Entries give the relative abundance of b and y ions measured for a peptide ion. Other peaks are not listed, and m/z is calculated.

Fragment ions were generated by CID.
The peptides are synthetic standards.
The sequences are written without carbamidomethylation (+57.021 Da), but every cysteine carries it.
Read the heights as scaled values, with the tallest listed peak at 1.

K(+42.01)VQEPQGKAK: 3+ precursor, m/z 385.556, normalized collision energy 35
* 135.5943   0.01 [b2++]
* 147.1128   0.03 [y1]
* 199.6235   0.03 [b3++]
* 218.1499   0.01 [y2]
* 264.1448   0.02 [b4++]
* 266.1661   0.01 [y5++]
* 270.1812   0.11 [b2]
* 312.6712   0.04 [b5++]
* 314.6925   0.14 [y6++]
* 346.2449   0.03 [y3]
* 376.7005   0.20 [b6++]
* 379.2138   1.00 [y7++]
* 398.2398   0.06 [b3]
* 403.2664   0.18 [y4]
* 405.2112   0.02 [b7++]
* 443.2431   0.20 [y8++]
* 469.2587   0.02 [b8++]
* 492.7773   0.16 [y9++]
* 504.7773   0.06 [b9++]
* 527.2824   0.16 [b4]
* 531.3250   0.02 [y5]
* 624.3351   0.02 [b5]
* 628.3777   0.04 [y6]

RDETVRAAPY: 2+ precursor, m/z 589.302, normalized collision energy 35
* 182.0812   0.05 [y1]
* 272.1353   0.40 [b2]
* 279.1339   0.96 [y2]
* 289.1583   0.02 [y5++]
* 301.1506   0.02 [b5++]
* 338.6925   0.02 [y6++]
* 350.1711   0.06 [y3]
* 379.2012   0.72 [b6++]
* 389.2163   0.05 [y7++]
* 401.1779   0.48 [b3]
* 414.7198   0.35 [b7++]
* 421.2082   0.05 [y4]
* 450.2383   0.80 [b8++]
* 453.7376   0.04 [y8++]
* 498.7647   1.00 [b9++]
* 502.2256   0.12 [b4]
* 511.2511   0.12 [y9++]
* 577.3093   0.13 [y5]
* 601.2940   0.15 [b5]
* 676.3777   0.13 [y6]
* 757.3951   0.05 [b6]
* 777.4254   0.65 [y7]
* 828.4323   0.04 [b7]
* 899.4694   0.06 [b8]
* 906.4680   0.75 [y8]
* 996.5221   0.02 [b9]
* 1021.4949   0.36 [y9]

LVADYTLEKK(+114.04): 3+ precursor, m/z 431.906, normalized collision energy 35
* 213.1598   0.12 [b2]
* 316.1923   0.05 [y4++]
* 366.7162   0.01 [y5++]
* 389.2507   0.04 [y2]
* 399.2238   0.01 [b4]
* 448.2478   0.04 [y6++]
* 505.7613   0.03 [y7++]
* 518.2933   0.12 [y3]
* 541.2798   1.00 [y8++]
* 562.2871   0.02 [b5]
* 590.8140   0.14 [y9++]
* 631.3774   0.06 [y4]
* 663.3348   0.03 [b6]
* 732.4250   0.02 [y5]

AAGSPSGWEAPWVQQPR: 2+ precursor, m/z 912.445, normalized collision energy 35
* 272.1717   0.05 [y2]
* 400.2303   0.12 [y3]
* 471.2198   0.02 [b6]
* 528.2889   0.30 [y4]
* 627.3573   0.15 [y5]
* 677.3386   0.02 [y11++]
* 714.3206   0.11 [b8]
* 720.8546   0.02 [y12++]
* 769.3810   1.00 [y13++]
* 813.4366   0.10 [y6]
* 841.4077   0.15 [y15++]
* 843.3632   0.20 [b9]
* 876.9263   0.04 [y16++]
* 981.5265   0.71 [y8]
* 1011.4531   0.02 [b11]
* 1110.5691   0.56 [y9]
* 1197.5323   0.10 [b12]
* 1296.6007   0.37 [b13]
* 1353.6698   0.14 [y11]
* 1424.6593   0.13 [b14]
* 1440.7019   0.05 [y12]
* 1537.7546   0.16 [y13]
* 1552.7179   0.17 [b15]

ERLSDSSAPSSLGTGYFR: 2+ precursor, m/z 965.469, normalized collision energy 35
* 286.1510   0.02 [b2]
* 472.2276   0.06 [b9++]
* 486.2671   0.02 [b4]
* 515.7437   0.01 [b10++]
* 542.2722   0.02 [y4]
* 601.2940   0.64 [b5]
* 643.3198   0.02 [y5]
* 644.3124   0.01 [b13++]
* 665.3253   0.01 [y13++]
* 688.3260   0.02 [b6]
* 700.3413   0.09 [y6]
* 722.8388   0.01 [y14++]
* 775.3581   0.03 [b7]
* 804.8787   0.01 [b16++]
* 813.4254   0.05 [y7]
* 822.8969   0.01 [y16++]
* 846.3952   0.11 [b8]
* 878.4128   0.02 [b17++]
* 900.9474   0.36 [y17++]
* 943.4479   0.12 [b9]
* 987.4894   0.01 [y9]
* 1030.4800   0.02 [b10]
* 1084.5422   0.28 [y10]
* 1117.5120   0.01 [b11]
* 1155.5793   0.11 [y11]
* 1230.5961   0.05 [b12]
* 1242.6113   0.07 [y12]
* 1287.6176   0.03 [b13]
* 1329.6433   1.00 [y13]
* 1388.6652   0.02 [b14]
* 1444.6703   0.05 [y14]
* 1445.6866   0.03 [b15]
* 1531.7023   0.02 [y15]
* 1608.7500   0.02 [b16]
* 1644.7864   0.05 [y16]
* 1755.8184   0.06 [b17]

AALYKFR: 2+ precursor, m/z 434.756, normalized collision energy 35
* 143.0815   0.04 [b2]
* 175.1190   0.12 [y1]
* 256.1656   0.13 [b3]
* 307.1765   0.05 [y4++]
* 322.1874   0.20 [y2]
* 363.7185   1.00 [y5++]
* 399.2371   0.39 [y6++]
* 419.2289   0.08 [b4]
* 450.2823   0.34 [y3]
* 547.3239   0.02 [b5]
* 613.3456   0.56 [y4]
* 694.3923   0.03 [b6]
* 726.4297   0.21 [y5]

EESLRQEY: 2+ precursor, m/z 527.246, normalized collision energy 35
* 182.0812   1.00 [y1]
* 259.0925   0.15 [b2]
* 308.1585   0.05 [b5++]
* 311.1237   0.18 [y2]
* 346.1245   0.02 [b3]
* 354.6874   0.02 [y5++]
* 372.1878   0.05 [b6++]
* 398.2034   0.22 [y6++]
* 436.7090   1.00 [b7++]
* 439.1823   0.18 [y3]
* 459.2086   0.02 [b4]
* 462.7247   0.05 [y7++]
* 595.2834   0.67 [y4]
* 615.3097   0.10 [b5]
* 708.3675   0.22 [y5]
* 743.3682   0.15 [b6]
* 795.3995   0.43 [y6]
* 872.4108   0.38 [b7]